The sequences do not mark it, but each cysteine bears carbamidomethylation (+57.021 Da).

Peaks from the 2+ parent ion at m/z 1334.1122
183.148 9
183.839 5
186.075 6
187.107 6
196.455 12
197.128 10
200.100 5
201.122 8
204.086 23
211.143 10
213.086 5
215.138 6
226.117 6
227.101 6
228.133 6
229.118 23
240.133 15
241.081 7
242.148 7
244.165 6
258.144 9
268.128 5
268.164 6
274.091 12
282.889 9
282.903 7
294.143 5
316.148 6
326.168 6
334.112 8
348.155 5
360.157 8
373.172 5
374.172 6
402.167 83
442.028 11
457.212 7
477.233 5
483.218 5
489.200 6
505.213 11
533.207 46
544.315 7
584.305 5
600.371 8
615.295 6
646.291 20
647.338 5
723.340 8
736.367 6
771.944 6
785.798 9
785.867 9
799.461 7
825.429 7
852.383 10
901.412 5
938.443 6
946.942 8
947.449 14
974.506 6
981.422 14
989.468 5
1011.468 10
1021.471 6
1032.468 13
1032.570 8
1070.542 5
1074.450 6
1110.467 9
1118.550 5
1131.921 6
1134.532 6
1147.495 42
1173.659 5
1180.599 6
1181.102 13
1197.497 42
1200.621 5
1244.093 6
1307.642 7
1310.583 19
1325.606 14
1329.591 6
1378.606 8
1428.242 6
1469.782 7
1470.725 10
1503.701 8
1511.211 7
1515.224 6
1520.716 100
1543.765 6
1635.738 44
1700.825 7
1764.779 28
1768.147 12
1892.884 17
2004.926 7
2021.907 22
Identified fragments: internal PI-CO at 183.148, internal AQ at 200.100, internal IS at 201.122, internal PI at 211.143, internal DP at 213.086, internal ID at 229.118, internal EK-H2O at 240.133, internal EK at 258.144, internal DPI at 326.168, internal IDM at 360.157, internal KED at 373.172, a3 at 374.172, b3 at 402.167, internal DMIE at 489.200, a4 at 505.213, b4 at 533.207, b5 at 646.291, y6 at 723.340, y7 at 852.383, y16^2+ at 946.942, y16^2+ isotope at 947.449, y8 at 981.422, y17^2+ at 1011.468, b8 at 1032.468, y9 at 1110.467, b9 at 1147.495, y10 at 1197.497, y11 at 1310.583, p-NH3^2+ at 1325.606, b12 at 1470.725, y13-NH3 at 1503.701, y13 at 1520.716, y14 at 1635.738, y15 at 1764.779, y16 at 1892.884, y17 at 2021.907
Leading candidate: (+42.01)-MIDMIEKEDPIISEEEAAQYDR
Estimated probability: 99%
Modifications: acetylation on the N-terminus; Molecular formula: C113H179N27O43S2; Precursor error: +0.3 ppm; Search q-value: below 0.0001; Source protein: SUMO-activating enzyme subunit 1 (SAE1, A0A671WGM5); Position in protein: 1-22; Protein's organism: Sparus aurata; Precursor neutral mass: 2666.210 Da; Stretches of unproven order: M1-D3, P10-I11, A17-R22

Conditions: The sample was sourced from Sparus aurata. Sample details: material: skin mucus; treatment: hypoxia. The enzyme used for digestion was trypsin. For these measurements the instrument was Q Exactive.